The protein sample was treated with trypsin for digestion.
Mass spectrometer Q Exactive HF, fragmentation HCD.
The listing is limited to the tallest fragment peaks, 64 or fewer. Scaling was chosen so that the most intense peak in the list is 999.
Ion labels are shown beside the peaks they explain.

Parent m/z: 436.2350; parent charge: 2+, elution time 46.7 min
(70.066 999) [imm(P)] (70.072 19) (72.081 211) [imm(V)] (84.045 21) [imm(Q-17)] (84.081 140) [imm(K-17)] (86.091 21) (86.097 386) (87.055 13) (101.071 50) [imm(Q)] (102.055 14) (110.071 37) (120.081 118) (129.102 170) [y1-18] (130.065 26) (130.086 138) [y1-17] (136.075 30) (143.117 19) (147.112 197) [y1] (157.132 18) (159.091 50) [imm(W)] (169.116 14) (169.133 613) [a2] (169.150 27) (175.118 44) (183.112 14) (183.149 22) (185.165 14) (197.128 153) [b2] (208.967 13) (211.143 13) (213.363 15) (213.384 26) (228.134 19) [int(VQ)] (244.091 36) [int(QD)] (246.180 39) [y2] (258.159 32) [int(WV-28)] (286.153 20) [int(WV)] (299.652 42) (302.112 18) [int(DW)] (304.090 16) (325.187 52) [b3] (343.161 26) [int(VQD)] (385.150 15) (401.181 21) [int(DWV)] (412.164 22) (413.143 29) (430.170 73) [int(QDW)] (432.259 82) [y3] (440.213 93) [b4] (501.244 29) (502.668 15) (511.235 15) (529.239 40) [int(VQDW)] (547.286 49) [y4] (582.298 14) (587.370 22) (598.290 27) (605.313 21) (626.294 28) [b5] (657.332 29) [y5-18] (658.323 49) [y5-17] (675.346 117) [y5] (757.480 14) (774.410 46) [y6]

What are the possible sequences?
1. PVQDWVK (secure, 99%)

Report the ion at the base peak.
m/z 70.066 = imm(P); the immonium ion of proline.